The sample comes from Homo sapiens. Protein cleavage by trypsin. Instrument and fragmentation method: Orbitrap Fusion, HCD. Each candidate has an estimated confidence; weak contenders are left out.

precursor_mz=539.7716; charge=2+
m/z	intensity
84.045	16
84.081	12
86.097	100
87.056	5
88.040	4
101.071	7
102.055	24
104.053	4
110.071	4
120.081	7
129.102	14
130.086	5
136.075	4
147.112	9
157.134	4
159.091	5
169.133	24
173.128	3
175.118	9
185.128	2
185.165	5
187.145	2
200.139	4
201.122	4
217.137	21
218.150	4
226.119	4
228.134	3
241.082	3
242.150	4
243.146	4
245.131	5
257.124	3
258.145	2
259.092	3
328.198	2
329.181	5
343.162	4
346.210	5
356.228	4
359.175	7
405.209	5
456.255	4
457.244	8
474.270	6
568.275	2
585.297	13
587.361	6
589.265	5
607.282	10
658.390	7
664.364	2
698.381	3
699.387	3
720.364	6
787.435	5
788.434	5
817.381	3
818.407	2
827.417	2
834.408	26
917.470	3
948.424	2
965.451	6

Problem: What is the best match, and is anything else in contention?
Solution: LMNLW(+15.99)TER
Chance of being right: 90%

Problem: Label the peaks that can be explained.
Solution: 175.118 -> y_1 +R; 405.209 -> y_3 +TE; 607.282 -> y_4 +W(+15.99); 720.364 -> y_5 +L; 834.408 -> y_6 +N; 965.451 -> y_7 +M; 245.131 -> b_2 +LM; 359.175 -> b_3 +N; 589.265 -> y_4-18; 817.381 -> y_6-17; 948.424 -> y_7-17; 217.137 -> a_2; 200.139 -> internal NL-28; 228.134 -> internal NL; 84.045 -> immonium E-18; 86.097 -> immonium L/I; 87.056 -> immonium N; 102.055 -> immonium E; 104.053 -> immonium M; 159.091 -> immonium W

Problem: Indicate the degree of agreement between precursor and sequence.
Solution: Calculation gives m/z 539.7711, hence an error of +0.9 ppm.

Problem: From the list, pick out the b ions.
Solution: b2 and b3.

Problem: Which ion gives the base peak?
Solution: You are looking at immonium L/I at m/z 86.097, which corresponds to the immonium ion of leucine or isoleucine.